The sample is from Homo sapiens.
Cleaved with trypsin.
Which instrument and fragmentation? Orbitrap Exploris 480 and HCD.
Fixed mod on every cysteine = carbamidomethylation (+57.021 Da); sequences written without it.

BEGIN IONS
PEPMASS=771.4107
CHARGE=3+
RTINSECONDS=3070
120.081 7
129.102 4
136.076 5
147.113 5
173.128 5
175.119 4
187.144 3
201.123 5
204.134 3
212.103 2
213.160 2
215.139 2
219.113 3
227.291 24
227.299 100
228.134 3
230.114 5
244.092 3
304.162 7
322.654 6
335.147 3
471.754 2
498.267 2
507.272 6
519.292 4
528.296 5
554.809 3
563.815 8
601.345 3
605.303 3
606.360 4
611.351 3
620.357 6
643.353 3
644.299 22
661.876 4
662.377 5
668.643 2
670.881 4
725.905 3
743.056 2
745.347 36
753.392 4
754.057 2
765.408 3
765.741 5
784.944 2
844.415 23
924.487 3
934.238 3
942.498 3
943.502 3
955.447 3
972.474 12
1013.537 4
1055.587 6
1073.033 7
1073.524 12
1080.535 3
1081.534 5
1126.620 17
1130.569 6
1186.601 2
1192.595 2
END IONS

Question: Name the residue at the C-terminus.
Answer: Residue: arginine (R).

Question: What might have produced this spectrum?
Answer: LSLQDRGATLALTQVTPQDER (confidence 99%)

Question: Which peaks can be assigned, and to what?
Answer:
a2	173.128
y1	175.119
internal TL-28	187.144
b2	201.123
internal TQ-18	212.103
internal TL	215.139
internal QV	228.134
internal TQ	230.114
internal QD	244.092
y2	304.162
y5^2	322.654
b9^2	471.754
b10-18^2	519.292
b10^2	528.296
b11-18^2	554.809
b11^2	563.815
b12-18^2	611.351
b12^2	620.357
y5	644.299
b13-18^2	661.876
b13-18^2 iso1	662.377
b13^2	670.881
b14-18^2	725.905
y6	745.347
b7-17	753.392
precursor-18^3	765.408
precursor-17^3	765.741
y7	844.415
b9-18	924.487
b9	942.498
b9 iso1	943.502
y8-17	955.447
y8	972.474
b10	1055.587
y9	1073.524
b11	1126.620
y10	1186.601

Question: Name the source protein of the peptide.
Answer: Cell surface glycoprotein MUC18 (MCAM, P43121), residues 92 to 112.

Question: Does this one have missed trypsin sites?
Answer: The count is 1, after R6.